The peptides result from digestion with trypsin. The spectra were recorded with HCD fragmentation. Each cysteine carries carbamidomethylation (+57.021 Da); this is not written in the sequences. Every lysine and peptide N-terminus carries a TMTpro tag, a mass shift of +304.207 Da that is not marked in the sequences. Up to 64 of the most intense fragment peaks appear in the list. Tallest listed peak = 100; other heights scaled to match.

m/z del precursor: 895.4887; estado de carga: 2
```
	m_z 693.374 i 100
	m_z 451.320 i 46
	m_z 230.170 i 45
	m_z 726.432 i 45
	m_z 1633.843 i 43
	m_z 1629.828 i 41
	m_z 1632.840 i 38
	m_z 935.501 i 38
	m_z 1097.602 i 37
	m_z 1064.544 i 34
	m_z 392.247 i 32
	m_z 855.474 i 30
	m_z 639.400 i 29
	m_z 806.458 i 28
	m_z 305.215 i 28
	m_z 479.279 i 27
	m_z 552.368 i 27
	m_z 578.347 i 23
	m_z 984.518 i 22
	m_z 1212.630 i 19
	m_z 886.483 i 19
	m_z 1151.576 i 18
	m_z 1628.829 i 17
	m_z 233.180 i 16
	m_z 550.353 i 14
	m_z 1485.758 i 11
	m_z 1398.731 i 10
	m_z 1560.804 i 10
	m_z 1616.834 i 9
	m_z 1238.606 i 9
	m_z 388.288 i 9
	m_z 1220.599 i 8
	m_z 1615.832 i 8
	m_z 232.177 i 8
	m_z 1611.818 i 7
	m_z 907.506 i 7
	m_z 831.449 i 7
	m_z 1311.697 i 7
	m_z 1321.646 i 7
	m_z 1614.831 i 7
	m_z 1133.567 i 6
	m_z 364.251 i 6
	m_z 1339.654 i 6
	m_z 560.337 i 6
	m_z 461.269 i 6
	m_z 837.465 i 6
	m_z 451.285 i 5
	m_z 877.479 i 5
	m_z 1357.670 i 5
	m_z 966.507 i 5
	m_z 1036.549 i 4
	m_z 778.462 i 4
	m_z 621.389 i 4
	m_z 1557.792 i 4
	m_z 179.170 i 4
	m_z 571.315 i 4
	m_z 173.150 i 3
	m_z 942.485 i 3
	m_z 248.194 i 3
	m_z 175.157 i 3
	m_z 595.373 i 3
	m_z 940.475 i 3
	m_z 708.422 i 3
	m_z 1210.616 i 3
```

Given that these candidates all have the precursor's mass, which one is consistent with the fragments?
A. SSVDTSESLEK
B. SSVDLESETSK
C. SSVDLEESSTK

C, peptide SSVDLEESSTK. How many b and y ions match? 11 for A, 16 for B and 20 for C.

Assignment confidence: high, 99%
Ion assignments: 451.320 = y1 | 552.368 = y2 | 639.400 = y3 | 726.432 = y4 | 855.474 = y5 | 984.518 = y6 | 1097.602 = y7 | 1212.630 = y8 | 1311.697 = y9 | 1398.731 = y10 | 392.247 = b1 | 479.279 = b2 | 578.347 = b3 | 693.374 = b4 | 806.458 = b5 | 935.501 = b6 | 1064.544 = b7 | 1151.576 = b8 | 1238.606 = b9 | 1339.654 = b10 | 621.389 = y3-H2O | 708.422 = y4-H2O | 837.465 = y5-H2O | 966.507 = y6-H2O | 461.269 = b2-H2O | 560.337 = b3-H2O | 1133.567 = b8-H2O | 1220.599 = b9-H2O | 1321.646 = b10-H2O | 364.251 = a1 | 451.285 = a2 | 550.353 = a3 | 778.462 = a5 | 907.506 = a6 | 1036.549 = a7 | 1210.616 = a9 | 886.483 = parent-H2O^2 | 305.215 = whole tag